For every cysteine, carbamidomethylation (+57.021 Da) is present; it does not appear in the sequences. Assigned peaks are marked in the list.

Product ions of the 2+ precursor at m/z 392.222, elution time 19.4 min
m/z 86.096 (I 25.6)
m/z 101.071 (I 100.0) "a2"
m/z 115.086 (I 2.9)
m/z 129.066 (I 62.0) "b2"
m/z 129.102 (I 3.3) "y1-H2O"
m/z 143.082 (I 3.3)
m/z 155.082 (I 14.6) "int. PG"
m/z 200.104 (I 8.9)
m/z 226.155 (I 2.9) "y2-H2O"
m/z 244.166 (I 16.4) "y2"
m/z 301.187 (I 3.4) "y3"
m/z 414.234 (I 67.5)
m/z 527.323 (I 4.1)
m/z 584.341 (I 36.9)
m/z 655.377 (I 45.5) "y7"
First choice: GAPGVTGPK - 0.90
PTMs: none
Calculated monoisotopic mass: 782.4287 Da
Explained intensity: 62%
Bonds covered: 3 of 8
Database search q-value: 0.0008
From protein: Collagen alpha-2(IV) chain (COL4A2, P08572)
Stretches of unproven order: G1-A2, P3-T6, P8-K9

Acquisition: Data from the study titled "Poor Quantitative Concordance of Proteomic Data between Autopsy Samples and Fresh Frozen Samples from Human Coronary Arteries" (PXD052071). This one is from Homo sapiens. Conditions of this sample: material: left anterior descending coronary artery, proximal segment. The digestion used trypsin. Spectra from Q Exactive HF, fragmentation method HCD.